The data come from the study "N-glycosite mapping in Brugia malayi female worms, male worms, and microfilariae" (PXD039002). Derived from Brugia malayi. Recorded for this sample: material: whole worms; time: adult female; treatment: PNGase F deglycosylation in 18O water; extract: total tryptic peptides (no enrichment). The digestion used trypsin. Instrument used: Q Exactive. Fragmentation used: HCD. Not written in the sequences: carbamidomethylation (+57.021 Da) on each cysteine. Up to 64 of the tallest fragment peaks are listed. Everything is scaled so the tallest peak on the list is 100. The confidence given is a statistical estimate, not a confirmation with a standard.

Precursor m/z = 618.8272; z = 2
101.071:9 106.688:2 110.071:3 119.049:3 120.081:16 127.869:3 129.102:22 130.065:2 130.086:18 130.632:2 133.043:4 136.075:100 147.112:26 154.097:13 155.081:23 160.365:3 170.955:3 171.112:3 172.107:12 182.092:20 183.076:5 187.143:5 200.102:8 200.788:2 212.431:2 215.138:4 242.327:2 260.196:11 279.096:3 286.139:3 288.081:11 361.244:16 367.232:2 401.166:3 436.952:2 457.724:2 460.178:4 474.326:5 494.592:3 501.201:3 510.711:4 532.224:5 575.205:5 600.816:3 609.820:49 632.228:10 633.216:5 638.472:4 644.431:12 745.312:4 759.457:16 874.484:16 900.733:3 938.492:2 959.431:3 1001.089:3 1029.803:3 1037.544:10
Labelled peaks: 147.11 (y1 +K); 260.20 (y2 +L); 361.24 (y3 +T); 474.33 (y4 +L); 644.43 (y6 +GL); 759.46 (y7 +D); 874.48 (y8 +D); 1037.54 (y9 +Y); 200.10 (b2 +QA); 129.10 (y1-H2O); 130.09 (y1-NH3); 182.09 (b2-H2O); 183.08 (b2-NH3); 460.18 (b4-H2O); 575.21 (b5-H2O); 632.23 (b6-H2O); 633.22 (b6-NH3); 745.31 (b7-H2O); 101.07 (a1); 172.11 (a2); 609.82 (precursor-H2O++); 171.11 (internal GL); 187.14 (internal LT-CO); 215.14 (internal LT); 279.10 (internal YD); 286.14 (internal DGL); 288.08 (internal DDG); 401.17 (internal DDGL); 136.08 (imm(Y))
Candidate sequences:
1. QAYDDGLLTLK (99%)
Elemental formula: C55H89N13O19
Cleavages seen: 8 of 10
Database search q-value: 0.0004
Protein's organism: Brugia malayi